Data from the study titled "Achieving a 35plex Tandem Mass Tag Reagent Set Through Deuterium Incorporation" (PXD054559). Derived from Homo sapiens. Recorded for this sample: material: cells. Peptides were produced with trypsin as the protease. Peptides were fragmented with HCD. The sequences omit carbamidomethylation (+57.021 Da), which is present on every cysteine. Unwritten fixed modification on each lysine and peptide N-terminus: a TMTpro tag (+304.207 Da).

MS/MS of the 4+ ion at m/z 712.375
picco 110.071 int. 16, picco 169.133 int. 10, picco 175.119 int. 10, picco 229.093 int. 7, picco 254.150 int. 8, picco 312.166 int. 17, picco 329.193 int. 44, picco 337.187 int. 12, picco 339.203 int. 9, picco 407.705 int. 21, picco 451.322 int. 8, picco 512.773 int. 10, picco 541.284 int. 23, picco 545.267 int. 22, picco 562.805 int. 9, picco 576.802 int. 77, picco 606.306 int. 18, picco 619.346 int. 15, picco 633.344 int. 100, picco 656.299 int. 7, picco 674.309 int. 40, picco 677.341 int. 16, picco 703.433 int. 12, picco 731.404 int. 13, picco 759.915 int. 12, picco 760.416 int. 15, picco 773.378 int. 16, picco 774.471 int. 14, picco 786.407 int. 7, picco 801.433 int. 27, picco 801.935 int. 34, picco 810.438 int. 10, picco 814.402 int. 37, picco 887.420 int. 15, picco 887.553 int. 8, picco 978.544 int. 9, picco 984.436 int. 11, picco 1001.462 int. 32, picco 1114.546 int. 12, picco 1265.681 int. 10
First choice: EGDAHPLGALPVGTLINNVESEPGR
Confidence: 90%
Modifications: only the fixed ones | Monoisotopic mass: 2845.4895 Da | Matched intensity: 88% | Backbone bonds with an ion: 18 of 24 | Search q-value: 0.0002 | Protein: Large ribosomal subunit protein uL2m (MRPL2, Q5T653) | Location: 178-202 | Protein's organism: Homo sapiens | Precursor neutral mass: 2845.471 Da
Marked peaks:
m/z 175.119: y1
m/z 329.193: y3
m/z 545.267: y5
m/z 674.309: y6
m/z 773.378: y7
m/z 887.420: y8
m/z 1001.462: y9
m/z 1114.546: y10
m/z 606.306: b3
m/z 677.341: b4
m/z 814.402: b5
m/z 407.705: b5 2+
m/z 512.773: b7 2+
m/z 541.284: b8 2+
m/z 576.802: b9 2+
m/z 1265.681: b10
m/z 633.344: b10 2+
m/z 731.404: b12 2+
m/z 759.915: b13 2+
m/z 810.438: b14 2+
m/z 312.166: y3-NH3
m/z 656.299: y6-H2O
m/z 984.436: y9-NH3
m/z 801.433: b14-H2O 2+
m/z 786.407: a5
m/z 229.093: internal NN
m/z 254.150: internal PVG
m/z 339.203: internal PLGA
m/z 110.071: imm H
m/z 760.416: b13 2+ M+1
m/z 801.935: b14-H2O 2+ M+1